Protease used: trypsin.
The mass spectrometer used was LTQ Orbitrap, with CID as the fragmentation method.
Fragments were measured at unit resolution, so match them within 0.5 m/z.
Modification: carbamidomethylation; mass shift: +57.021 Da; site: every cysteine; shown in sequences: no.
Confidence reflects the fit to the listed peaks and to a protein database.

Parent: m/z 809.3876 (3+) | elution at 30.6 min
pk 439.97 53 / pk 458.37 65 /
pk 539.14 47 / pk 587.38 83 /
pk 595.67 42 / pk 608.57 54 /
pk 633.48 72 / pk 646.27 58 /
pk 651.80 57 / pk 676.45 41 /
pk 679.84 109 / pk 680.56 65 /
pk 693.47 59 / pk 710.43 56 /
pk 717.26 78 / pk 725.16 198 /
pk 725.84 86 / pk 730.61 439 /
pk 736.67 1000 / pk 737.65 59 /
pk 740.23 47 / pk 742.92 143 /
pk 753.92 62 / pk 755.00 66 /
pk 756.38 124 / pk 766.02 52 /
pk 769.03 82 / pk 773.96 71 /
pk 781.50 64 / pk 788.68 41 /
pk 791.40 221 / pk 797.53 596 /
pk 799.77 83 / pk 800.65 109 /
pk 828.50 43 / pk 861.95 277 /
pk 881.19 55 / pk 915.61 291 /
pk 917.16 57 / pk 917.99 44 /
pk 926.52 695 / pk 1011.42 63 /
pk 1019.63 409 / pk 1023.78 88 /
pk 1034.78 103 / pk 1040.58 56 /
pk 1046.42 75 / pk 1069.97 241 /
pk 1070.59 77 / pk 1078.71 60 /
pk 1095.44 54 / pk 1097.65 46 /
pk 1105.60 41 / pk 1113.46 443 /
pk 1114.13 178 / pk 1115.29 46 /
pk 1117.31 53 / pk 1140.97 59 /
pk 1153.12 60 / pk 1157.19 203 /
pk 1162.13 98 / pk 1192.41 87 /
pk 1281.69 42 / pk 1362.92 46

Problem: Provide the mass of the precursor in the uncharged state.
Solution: Result 2425.141 Da; calc: (m/z − 1.00728) × 3.

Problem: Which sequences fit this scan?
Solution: LSSTWECISAVNYPNTYHGVK (prob. 0.99)

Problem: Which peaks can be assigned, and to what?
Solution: {"915.61": "y8", "458.37": "y8++", "1078.71": "y9", "1192.41": "y10", "646.27": "y11++", "725.16": "y13++", "926.52": "y16++", "1019.63": "y17++", "1069.97": "y18++", "1113.46": "y19++", "742.92": "y19+++", "1157.19": "y20++", "756.38": "b13++", "1046.42": "b9-H2O", "861.95": "y15++ or b15++"}

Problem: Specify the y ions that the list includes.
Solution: y8, y9, y10, y11, y13, y16, y17, y18, y19 and y20.